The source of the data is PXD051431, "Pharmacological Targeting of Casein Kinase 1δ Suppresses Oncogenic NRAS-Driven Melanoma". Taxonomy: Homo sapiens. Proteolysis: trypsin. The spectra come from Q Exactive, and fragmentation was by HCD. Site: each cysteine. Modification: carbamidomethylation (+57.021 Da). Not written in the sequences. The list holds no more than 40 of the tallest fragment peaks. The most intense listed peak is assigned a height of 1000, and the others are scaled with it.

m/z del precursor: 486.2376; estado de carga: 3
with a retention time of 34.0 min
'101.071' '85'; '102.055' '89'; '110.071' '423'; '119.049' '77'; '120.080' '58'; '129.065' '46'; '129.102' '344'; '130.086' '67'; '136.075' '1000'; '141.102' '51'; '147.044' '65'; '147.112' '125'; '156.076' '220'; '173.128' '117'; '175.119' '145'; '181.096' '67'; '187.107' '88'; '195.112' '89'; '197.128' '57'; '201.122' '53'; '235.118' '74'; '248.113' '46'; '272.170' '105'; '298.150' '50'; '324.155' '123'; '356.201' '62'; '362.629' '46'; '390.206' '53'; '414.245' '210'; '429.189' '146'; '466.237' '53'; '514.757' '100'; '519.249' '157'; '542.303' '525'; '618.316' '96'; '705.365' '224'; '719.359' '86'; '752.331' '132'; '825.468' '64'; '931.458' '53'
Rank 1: YQHPPEYGAARPA, probability 99%
Modifications: none; Calculated mass: 1455.6895 Da; Error: +1.0 ppm; Bond coverage: 6 of 12; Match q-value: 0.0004; Protein's organism: Homo sapiens; Cleavage: one end was not made by the enzyme
Peak labels:
'101.071' '85' "Q immonium"; '102.055' '89' "E immonium"; '110.071' '423' "H immonium"; '119.049' '77' "unassigned"; '120.080' '58' "unassigned"; '129.065' '46' "int GA"; '129.102' '344' "unassigned"; '130.086' '67' "unassigned"; '136.075' '1000' "Y immonium"; '141.102' '51' "unassigned"; '147.044' '65' "unassigned"; '147.112' '125' "unassigned"; '156.076' '220' "unassigned"; '173.128' '117' "unassigned"; '175.119' '145' "unassigned"; '181.096' '67' "unassigned"; '187.107' '88' "y2"; '195.112' '89' "int PP"; '197.128' '57' "unassigned"; '201.122' '53' "unassigned"; '235.118' '74' "int HP"; '248.113' '46' "unassigned"; '272.170' '105' "unassigned"; '298.150' '50' "unassigned"; '324.155' '123' "int PPE"; '356.201' '62' "int GAAR"; '362.629' '46' "unassigned"; '390.206' '53' "unassigned"; '414.245' '210' "y4"; '429.189' '146' "b3"; '466.237' '53' "y9++"; '514.757' '100' "y10++"; '519.249' '157' "unassigned"; '542.303' '525' "y6"; '618.316' '96' "unassigned"; '705.365' '224' "y7"; '719.359' '86' "unassigned"; '752.331' '132' "b6"; '825.468' '64' "unassigned"; '931.458' '53' "y9"